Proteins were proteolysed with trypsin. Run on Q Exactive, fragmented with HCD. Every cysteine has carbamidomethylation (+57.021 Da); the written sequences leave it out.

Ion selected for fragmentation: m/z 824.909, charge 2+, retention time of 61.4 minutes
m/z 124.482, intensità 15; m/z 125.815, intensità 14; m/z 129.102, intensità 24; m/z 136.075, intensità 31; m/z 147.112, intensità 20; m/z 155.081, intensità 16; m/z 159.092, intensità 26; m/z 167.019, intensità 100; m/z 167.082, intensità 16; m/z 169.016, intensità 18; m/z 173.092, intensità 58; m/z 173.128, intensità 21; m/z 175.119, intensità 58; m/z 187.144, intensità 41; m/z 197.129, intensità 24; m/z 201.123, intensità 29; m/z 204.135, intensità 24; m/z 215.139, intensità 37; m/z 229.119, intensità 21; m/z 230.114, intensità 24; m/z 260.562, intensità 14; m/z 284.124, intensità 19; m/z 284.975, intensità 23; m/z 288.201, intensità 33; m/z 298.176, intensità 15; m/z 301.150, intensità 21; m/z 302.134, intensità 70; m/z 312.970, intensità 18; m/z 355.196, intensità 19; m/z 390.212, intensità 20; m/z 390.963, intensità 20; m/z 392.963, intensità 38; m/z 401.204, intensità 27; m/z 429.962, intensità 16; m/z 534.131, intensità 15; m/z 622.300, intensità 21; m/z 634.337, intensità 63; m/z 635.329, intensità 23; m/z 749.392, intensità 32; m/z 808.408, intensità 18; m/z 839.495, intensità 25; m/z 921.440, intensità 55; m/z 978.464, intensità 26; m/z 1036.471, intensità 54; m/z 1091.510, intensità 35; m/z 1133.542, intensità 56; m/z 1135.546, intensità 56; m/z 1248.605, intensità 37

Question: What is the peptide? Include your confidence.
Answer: TAEVLVDGDQAFEVR
Confidence: 99%
Close rivals: nothing close

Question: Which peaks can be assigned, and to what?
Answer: 155.081 [b2-H2O], 173.092 [b2], 175.119 [y1], 284.124 [b3-H2O], 302.134 [b3], 401.204 [b4], 749.392 [y6], 921.440 [y8], 1036.471 [y9], 1135.546 [y10]

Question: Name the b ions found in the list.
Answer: b2, b3 and b4.